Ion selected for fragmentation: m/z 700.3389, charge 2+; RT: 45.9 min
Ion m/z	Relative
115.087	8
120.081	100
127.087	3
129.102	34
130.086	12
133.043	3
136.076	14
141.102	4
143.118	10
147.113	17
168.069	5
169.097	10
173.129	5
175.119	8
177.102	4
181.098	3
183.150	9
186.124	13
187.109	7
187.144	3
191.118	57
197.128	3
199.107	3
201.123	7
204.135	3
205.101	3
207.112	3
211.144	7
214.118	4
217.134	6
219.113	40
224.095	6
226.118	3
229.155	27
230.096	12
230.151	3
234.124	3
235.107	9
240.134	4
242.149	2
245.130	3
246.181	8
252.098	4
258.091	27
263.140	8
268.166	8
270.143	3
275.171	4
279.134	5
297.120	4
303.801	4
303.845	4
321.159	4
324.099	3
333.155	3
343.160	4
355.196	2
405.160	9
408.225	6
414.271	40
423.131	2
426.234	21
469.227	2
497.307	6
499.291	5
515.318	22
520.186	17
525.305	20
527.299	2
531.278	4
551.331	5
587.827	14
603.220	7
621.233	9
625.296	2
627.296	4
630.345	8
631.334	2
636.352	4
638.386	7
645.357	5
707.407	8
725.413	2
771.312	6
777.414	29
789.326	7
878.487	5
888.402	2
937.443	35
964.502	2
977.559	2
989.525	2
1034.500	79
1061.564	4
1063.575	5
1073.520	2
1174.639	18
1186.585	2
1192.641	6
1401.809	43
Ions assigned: 120.081 = imm. F, 129.102 = y1-H2O, 130.086 = y1-NH3, 133.043 = imm. C(cam), 141.102 = internal PA-CO, 147.113 = y1, 169.097 = internal PA, 181.098 = internal TP-H2O, 191.118 = a2, 199.107 = internal TP, 217.134 = internal FP-CO, 219.113 = b2, 229.155 = y2-NH3, 230.096 = internal PC[Carbamidomethyl]-CO, 245.130 = internal FP, 246.181 = y2, 258.091 = internal PC[Carbamidomethyl], 268.166 = internal PAV, 270.143 = internal TPA, 405.160 = internal FPC[Carbamidomethyl], 414.271 = y4, 423.131 = internal C[Carbamidomethyl]FD, 469.227 = y8++, 497.307 = y5-H2O, 515.318 = y5, 520.186 = internal PC[Carbamidomethyl]FD, 621.233 = internal PC[Carbamidomethyl]FDT, 630.345 = y6, 777.414 = y7, 937.443 = y8, 1034.500 = y9
Likeliest peptide: AFFPC[Carbamidomethyl]FDTPAVK
Reliability: 0.99
Modifications: carbamidomethylation on C5; Chemical formula: C67H94N14O17S; Error: -0.7 ppm; Cleavages seen: 9 of 11; Protein match: Aminopeptidase B (Rnpep, Q8VCT3); Position in protein: 177-188; Protein's organism: Mus musculus

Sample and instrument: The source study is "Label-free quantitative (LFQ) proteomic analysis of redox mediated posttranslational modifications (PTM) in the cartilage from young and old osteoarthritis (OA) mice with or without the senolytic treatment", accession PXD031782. The analysed material came from Mus musculus. The study asks whether intra-articular senolytic treatment (UBX0101, a p53/MDM2 interaction inhibitor) changes oxidative post-translational modifications (advanced glycation and lipoxidation end products) and protein abundance in knee joint cartilage of young and aged mice with surgically induced osteoarthritis. Young (10 week) and aged (19 month) male mice received anterior cruciate ligament transection and then vehicle or UBX0101 injections, and cartilage proteins were analysed by label-free proteomics. Conditions of this sample: strain: C57BL/6; material: knee joint cartilage; health: osteoarthritis (anterior cruciate ligament transection). The protease here was trypsin. Instrument used: Q Exactive HF.